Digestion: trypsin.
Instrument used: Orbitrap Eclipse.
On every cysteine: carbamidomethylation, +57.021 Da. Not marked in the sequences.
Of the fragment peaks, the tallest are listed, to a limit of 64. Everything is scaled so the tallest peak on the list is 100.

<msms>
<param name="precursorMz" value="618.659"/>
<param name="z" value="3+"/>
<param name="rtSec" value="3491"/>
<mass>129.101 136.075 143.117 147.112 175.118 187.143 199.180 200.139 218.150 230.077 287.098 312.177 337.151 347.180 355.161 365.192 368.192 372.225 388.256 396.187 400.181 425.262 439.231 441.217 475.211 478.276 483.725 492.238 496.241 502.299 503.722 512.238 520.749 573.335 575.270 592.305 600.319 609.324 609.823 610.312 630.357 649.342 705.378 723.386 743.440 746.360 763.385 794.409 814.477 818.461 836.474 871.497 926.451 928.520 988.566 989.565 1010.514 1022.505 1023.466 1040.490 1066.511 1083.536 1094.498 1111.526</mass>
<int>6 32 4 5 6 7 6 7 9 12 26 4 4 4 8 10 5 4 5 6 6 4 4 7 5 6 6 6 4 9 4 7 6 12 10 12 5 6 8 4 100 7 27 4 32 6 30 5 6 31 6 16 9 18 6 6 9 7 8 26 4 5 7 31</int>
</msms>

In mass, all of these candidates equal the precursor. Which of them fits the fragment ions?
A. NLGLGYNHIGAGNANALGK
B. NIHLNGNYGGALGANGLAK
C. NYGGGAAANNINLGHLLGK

B. Matched b and y ion counts: 4 for A, 20 for B and 1 for C.

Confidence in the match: 99%
Fragment ions: y1 147.112, y2 218.150, y4 388.256, y5 502.299, y6 573.335, y7 630.357, y8 743.440, y8^2 372.225, y9 814.477, y10 871.497, y11 928.520, b3 365.192, b4 478.276, b6 649.342, b7 763.385, b8 926.451, b9^2 492.238, b10 1040.490, b10^2 520.749, b11 1111.526, y1-18 129.101, b3-18 347.180, b7-17 746.360, b9-17^2 483.725, b10-17 1023.466, b10-17^2 512.238, b11-17 1094.498, a2 200.139, a11 1083.536, immonium Y 136.075